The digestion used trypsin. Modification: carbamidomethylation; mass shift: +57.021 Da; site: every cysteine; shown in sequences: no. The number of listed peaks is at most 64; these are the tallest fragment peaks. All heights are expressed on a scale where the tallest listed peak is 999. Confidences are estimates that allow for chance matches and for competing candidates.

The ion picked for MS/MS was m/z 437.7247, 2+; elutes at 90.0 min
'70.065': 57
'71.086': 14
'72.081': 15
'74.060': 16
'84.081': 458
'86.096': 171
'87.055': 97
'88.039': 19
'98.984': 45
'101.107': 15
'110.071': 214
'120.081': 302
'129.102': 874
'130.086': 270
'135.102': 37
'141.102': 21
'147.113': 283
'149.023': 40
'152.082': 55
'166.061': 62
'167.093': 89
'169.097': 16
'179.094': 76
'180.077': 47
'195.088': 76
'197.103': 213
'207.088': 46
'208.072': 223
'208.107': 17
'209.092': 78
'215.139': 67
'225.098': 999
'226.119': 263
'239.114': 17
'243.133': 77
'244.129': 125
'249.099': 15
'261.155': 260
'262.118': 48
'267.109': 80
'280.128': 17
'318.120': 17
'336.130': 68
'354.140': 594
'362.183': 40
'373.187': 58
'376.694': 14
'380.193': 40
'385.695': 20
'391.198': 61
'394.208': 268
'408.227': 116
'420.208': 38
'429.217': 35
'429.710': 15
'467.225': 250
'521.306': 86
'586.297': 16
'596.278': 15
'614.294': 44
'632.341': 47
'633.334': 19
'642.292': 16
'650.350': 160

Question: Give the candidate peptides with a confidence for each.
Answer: SHEIFNK
Probability correct: 99%

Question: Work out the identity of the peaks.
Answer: 84.081: imm. K-NH3, 86.096: imm. L/I, 87.055: imm. N, 101.107: imm. K, 110.071: imm. H, 120.081: imm. F, 129.102: y1-H2O, 130.086: y1-NH3, 147.113: y1, 197.103: a2, 207.088: b2-H2O, 215.139: internal-EI-CO, 225.098: b2, 239.114: internal-HE-CO, 243.133: internal-EI, 244.129: y2-NH3, 249.099: internal-HE-H2O, 261.155: y2, 262.118: internal-FN, 267.109: internal-HE, 336.130: b3-H2O, 354.140: b3, 362.183: internal-HEI-H2O, 380.193: internal-HEI, 385.695: y6-NH3²⁺, 391.198: y3-NH3, 394.208: y6²⁺, 408.227: y3, 467.225: b4, 521.306: y4, 586.297: a5, 596.278: b5-H2O, 614.294: b5, 632.341: y5-H2O, 650.350: y5